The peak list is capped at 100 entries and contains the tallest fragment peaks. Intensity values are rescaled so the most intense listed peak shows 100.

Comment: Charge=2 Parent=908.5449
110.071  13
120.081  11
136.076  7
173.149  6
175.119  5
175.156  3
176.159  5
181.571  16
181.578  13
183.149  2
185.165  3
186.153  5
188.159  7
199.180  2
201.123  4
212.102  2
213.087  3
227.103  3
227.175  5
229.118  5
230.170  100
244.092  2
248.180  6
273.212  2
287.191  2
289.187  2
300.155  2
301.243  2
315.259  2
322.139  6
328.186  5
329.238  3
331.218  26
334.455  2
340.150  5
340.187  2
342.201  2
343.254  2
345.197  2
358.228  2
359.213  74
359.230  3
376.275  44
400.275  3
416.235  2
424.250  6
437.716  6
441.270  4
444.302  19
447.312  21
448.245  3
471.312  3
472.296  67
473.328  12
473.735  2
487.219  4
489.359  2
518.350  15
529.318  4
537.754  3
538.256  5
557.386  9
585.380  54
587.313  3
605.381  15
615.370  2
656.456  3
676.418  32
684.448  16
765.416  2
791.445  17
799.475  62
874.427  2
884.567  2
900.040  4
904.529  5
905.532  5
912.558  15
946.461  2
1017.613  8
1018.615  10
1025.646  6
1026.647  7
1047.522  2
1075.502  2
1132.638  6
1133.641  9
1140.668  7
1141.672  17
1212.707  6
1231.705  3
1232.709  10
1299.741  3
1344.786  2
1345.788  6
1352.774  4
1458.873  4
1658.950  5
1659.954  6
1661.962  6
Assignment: [TMT6plex]-ELLVDLIDASAAK[TMT6plex]
Conf.: 0.99
Modified residues: a TMT 6/10/11-plex tag on the N-terminus and a TMT 6/10/11-plex tag on K13
Molecular formula: C76[13C]8H144N16[15N]2O25
Mass error: -0.4 ppm
Bonds covered: 12 of 12
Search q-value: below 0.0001
Protein match: Plexin-D1 (Plxnd1, Q3UH93)
Residues the ladder does not order: none
Assigned peaks: 376.28 y(1), 447.31 y(2), 518.35 y(3), 605.38 y(4), 676.42 y(5), 791.45 y(6), 904.53 y(7), 1017.61 y(8), 1132.64 y(9), 1231.71 y(10), 1344.79 y(11), 359.21 b(1), 472.30 b(2), 585.38 b(3), 684.45 b(4), 799.48 b(5), 912.56 b(6), 1025.65 b(7), 1140.67 b(8), 331.22 a(1), 444.30 a(2), 557.39 a(3), 656.46 a(4), 884.57 a(6), 199.18 int. LL-CO, 201.12 int. DL-CO, 227.18 int. LL, 229.12 int. DL, 300.16 int. IDA, 328.19 int. LVD, 342.20 int. DLI, 441.27 int. LLVD, 230.17 tag ion, 905.53 y(7) M+1, 1018.62 y(8) M+1, 1026.65 b(7) M+1

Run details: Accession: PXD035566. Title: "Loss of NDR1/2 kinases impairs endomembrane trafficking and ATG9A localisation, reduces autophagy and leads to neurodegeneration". Sampled organism(s): Mus musculus. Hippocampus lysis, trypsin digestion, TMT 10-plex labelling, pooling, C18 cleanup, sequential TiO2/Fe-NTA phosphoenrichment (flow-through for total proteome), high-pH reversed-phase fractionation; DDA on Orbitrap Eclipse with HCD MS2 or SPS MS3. Recorded for this sample: strain: C57BL/6J background; material: hippocampus; time: postnatal day 20; extract: total proteome (phospho-enrichment flow-through), high-pH reversed-phase fraction; tmt mix: 5 control and 5 Ndr1/2 double knockout hippocampi; fraction: high-pH fraction 4. The peptides come from proteins digested with trypsin. Fragmentation by HCD; spectra measured on Orbitrap Eclipse.